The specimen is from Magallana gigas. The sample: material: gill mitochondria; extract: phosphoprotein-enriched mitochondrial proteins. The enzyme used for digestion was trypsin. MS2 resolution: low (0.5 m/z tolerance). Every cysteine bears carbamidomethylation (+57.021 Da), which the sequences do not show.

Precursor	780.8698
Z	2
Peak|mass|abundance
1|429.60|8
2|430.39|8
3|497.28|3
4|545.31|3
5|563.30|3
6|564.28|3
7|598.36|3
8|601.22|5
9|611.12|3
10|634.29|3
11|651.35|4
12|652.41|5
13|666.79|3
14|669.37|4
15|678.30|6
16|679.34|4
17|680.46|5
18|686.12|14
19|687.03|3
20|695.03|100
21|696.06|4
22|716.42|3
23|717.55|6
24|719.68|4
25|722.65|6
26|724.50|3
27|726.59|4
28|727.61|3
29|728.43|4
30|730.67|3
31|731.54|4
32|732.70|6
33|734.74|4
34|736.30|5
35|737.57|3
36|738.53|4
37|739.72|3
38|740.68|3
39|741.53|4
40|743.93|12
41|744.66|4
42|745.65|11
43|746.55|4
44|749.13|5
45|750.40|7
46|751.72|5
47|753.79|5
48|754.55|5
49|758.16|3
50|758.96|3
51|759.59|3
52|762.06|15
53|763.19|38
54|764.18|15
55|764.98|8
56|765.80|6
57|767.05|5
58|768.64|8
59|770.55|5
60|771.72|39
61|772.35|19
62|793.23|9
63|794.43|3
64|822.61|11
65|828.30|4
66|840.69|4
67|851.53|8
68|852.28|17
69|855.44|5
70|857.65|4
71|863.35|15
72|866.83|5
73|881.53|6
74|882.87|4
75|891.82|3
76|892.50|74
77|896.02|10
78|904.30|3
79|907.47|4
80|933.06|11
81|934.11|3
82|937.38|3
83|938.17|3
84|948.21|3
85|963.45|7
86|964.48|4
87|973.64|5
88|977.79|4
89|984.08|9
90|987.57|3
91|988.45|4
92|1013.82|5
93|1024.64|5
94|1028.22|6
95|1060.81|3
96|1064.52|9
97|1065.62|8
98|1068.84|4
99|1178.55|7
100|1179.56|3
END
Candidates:
- ATPINTAVDNCEGAK | firm, 99%
Modified residues: only the fixed ones
Formula: C63H105N19O25S
Explained intensity: 38%
Cleavages seen: 9 of 14
Measured neutral mass: 1559.725 Da
Peak labels: b5 (497.28); y5 (564.28); b6 (598.36); b7-NH3 (652.41); b7 (669.37); y6 (678.30); y13-H2O++ (686.12); y13++ (695.03); y14++ (745.65); prec-H2O++ (771.72); y7 (793.23); y7 isotope (794.43); y8 (892.50); y9 (963.45); y9 isotope (964.48); y10 (1064.52); y11 (1178.55); y11 isotope (1179.56)